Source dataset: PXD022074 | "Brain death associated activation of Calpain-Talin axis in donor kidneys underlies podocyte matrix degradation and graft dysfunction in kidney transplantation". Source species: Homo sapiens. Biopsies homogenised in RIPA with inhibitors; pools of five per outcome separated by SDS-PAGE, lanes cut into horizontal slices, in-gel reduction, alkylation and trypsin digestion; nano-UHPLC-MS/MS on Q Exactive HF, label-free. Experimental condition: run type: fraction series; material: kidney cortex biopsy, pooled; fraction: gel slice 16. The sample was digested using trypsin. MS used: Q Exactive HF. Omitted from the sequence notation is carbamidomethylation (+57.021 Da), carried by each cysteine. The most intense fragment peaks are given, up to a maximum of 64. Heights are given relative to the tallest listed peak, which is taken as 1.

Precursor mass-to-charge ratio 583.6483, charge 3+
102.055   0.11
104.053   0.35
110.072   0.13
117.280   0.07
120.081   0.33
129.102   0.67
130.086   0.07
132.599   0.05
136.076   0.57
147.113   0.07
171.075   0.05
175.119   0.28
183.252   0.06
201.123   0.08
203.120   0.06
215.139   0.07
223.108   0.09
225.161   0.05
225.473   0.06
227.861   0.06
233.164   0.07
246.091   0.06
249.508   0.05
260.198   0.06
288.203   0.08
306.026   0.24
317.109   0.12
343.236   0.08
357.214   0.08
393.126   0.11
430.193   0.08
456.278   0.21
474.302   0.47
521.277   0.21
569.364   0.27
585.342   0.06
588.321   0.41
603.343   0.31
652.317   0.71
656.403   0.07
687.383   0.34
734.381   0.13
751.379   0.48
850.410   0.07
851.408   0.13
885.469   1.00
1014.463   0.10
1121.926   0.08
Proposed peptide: KLDVLSNDLVMNM(+15.99)LK (98%)
Elemental formula: C75H133N19O24S2; Calculated monoisotopic mass: 1747.9212 Da; Mass error: +1.1 ppm; Share of listed intensity explained: 58%; Bonds covered: 10 of 14; Source protein: Fructose-1,6-bisphosphatase 1 (FBP1, P09467); Location: 73-87; Protein's organism: Homo sapiens; Precursor neutral mass: 1747.923 Da
Explained peaks: 147.113 is y_1 | 260.198 is y_2 | 521.277 is y_4 | 652.317 is y_5 | 751.379 is y_6 | 357.214 is b_3 | 456.278 is b_4 | 569.364 is b_5 | 656.403 is b_6 | 885.469 is b_8 | 129.102 is y_1-18 | 130.086 is y_1-17 | 343.236 is y_3-64 | 588.321 is y_5-64 | 687.383 is y_6-64 | 225.161 is b_2-17 | 317.109 is int SND | 393.126 is int MNM(+15.99) | 430.193 is int LSND | 104.053 is M immonium